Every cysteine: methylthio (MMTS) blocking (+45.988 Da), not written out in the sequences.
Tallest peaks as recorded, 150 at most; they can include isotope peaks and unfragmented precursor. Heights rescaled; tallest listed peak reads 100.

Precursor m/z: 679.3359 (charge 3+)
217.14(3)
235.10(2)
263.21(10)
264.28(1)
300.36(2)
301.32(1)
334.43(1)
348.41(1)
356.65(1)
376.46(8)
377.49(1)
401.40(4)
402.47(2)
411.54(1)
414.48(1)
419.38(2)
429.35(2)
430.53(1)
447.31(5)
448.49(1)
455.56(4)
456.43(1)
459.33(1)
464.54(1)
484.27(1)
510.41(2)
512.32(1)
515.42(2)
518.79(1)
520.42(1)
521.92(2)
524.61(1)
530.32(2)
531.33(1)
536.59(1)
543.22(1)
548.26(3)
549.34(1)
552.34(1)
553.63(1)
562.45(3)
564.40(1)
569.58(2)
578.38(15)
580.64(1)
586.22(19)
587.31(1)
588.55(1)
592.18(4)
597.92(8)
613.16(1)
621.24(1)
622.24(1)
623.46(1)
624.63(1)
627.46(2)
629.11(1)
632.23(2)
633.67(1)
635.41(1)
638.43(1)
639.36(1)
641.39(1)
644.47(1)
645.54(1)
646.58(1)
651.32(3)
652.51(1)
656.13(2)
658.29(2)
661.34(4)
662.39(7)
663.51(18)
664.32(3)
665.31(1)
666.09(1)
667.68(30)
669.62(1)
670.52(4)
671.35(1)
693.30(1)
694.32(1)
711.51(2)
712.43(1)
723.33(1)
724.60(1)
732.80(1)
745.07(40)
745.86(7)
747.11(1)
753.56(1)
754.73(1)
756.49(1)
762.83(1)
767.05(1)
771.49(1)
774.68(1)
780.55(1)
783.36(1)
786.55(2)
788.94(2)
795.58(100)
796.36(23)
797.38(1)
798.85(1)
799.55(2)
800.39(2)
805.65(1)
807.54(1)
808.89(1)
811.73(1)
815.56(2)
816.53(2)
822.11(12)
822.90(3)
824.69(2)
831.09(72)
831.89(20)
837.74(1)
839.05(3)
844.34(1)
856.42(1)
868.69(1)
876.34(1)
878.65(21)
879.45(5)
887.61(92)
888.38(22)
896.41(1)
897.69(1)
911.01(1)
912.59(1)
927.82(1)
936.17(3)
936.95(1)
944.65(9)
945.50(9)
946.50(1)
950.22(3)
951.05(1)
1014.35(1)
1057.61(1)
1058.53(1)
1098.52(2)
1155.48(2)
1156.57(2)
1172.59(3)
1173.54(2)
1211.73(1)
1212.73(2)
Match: FDLATYMAEQLDQVVHR
Estimated probability: 99%
Formula: C90H138N24O28S
Mass error: +1.3 ppm
Protein: Large proline-rich protein BAG6 (BEMITA_LOCUS2499, A0A9P0A2Q9)
Position in protein: 155-171
Protein's organism: Bemisia tabaci
Matched peaks:
| m/z | ion |
|---|---|
| 562.45 | y9 2+ |
| 597.92 | y10 2+ |
| 663.51 | y11 2+ |
| 745.07 | y12 2+ |
| 795.58 | y13 2+ |
| 831.09 | y14 2+ |
| 887.61 | y15 2+ |
| 263.21 | b2 |
| 376.46 | b3 |
| 447.31 | b4 |
| 548.26 | b5 |
| 711.51 | b6 |
| 822.11 | y14-H2O 2+ |
| 878.65 | y15-H2O 2+ |
| 936.17 | y16-H2O 2+ |
| 235.10 | a2 |
| 586.22 | b10 2+ or y15-H2O 3+ |
| 377.49 | b3 isotope |
| 448.49 | b4 isotope |
| 549.34 | b5 isotope |
| 712.43 | b6 isotope |

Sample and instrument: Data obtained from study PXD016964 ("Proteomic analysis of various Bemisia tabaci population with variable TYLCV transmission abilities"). Source species: Bemisia tabaci. The sample: material: whole adult insects; medium: cotton seedlings. Digest: trypsin. Source instrument: LTQ Orbitrap Velos. The fragment scans are low resolution (about ±0.5 m/z).